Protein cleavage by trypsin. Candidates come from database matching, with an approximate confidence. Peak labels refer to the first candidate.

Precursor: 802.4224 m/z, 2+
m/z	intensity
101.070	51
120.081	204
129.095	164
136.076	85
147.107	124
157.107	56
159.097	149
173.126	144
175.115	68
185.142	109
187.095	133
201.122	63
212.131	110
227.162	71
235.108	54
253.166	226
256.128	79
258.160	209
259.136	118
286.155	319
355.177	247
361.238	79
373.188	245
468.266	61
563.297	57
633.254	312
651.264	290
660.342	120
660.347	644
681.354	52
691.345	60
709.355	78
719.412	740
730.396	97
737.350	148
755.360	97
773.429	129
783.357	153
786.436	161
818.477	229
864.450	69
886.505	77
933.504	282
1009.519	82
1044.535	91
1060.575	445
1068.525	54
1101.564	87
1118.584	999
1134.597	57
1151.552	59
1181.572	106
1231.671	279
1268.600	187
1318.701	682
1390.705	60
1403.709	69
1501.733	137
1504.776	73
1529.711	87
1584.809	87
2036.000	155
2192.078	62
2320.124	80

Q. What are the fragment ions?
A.
- 719.412: y6
- 818.477: y7
- 933.504: y8
- 1118.584: y10
- 1231.671: y11
- 1318.701: y12
- 1504.776: y13
- 286.155: b2
- 373.188: b3
- 1044.535: y9-NH3
- 1101.564: y10-NH3
- 355.177: b3-H2O
- 468.266: b4-H2O
- 258.160: a2
- 201.122: internal SI
- 101.070: immonium Q
- 120.081: immonium F

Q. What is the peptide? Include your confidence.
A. VWSIGQDVPNFTLK (good, 90%)

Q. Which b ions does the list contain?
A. b2 and b3.

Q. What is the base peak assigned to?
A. The ion observed at m/z 1118.584 is y10. It represents the last 10 residues (GQDVPNFTLK), charge 1+.